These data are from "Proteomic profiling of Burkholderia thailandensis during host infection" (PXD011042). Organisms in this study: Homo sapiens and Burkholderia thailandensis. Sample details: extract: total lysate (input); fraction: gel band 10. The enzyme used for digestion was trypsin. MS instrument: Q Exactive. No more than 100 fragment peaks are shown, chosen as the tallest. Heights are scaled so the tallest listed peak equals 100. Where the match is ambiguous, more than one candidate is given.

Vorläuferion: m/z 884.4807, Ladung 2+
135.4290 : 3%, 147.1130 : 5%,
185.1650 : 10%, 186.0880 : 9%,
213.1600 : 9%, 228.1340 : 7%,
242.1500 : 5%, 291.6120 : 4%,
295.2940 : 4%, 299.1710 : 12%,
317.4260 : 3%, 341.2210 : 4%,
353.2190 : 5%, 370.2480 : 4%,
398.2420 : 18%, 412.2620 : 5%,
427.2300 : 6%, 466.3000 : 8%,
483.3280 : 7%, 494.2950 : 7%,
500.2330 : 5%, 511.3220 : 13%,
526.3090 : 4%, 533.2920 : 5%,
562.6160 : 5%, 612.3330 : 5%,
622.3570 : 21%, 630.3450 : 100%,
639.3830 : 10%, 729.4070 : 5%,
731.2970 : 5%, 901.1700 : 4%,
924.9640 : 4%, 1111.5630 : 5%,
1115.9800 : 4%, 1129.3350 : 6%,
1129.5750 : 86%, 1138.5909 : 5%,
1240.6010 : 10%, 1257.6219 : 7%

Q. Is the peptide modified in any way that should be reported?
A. None to report.

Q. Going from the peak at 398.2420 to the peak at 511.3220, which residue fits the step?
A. Gap: 113.0800 | Match: leucine or isoleucine (L/I) | Residue mass: 113.0841

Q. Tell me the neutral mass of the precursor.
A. From (m/z − 1.00728) × 2 we get 1766.947 Da.

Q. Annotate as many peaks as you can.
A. 147.1130 y1, 185.1650 a2, 186.0880 int(AN), 213.1600 b2, 228.1340 int(NL), 242.1500 int(LQ), 299.1710 int(ANL), 398.2420 b4, 427.2300 int(ANLQ), 483.3280 a5, 494.2950 b5-NH3, 500.2330 int(PSSEV), 511.3220 b5, 533.2920 y5, 612.3330 y6-H2O, 622.3570 b6-NH3, 630.3450 y6, 639.3830 b6, 729.4070 y7, 1111.5630 y11-H2O, 1129.5750 y11, 1138.5909 b11, 1240.6010 y12-NH3, 1257.6219 y12

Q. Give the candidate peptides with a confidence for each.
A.
- LVANLQPSSEVPPTTSK (prob. 0.99)

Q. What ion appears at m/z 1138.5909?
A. Identity of m/z 1138.5909: b11 - the first 11 residues (LVANLQPSSEV), charge 1+.

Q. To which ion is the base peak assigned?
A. The peak at m/z 630.3450 is the ion y6, which here means the last 6 residues (PPTTSK), charge 1+.

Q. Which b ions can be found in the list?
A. b2, b4, b5, b6 and b11.

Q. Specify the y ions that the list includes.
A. y1, y5, y6, y7, y11 and y12.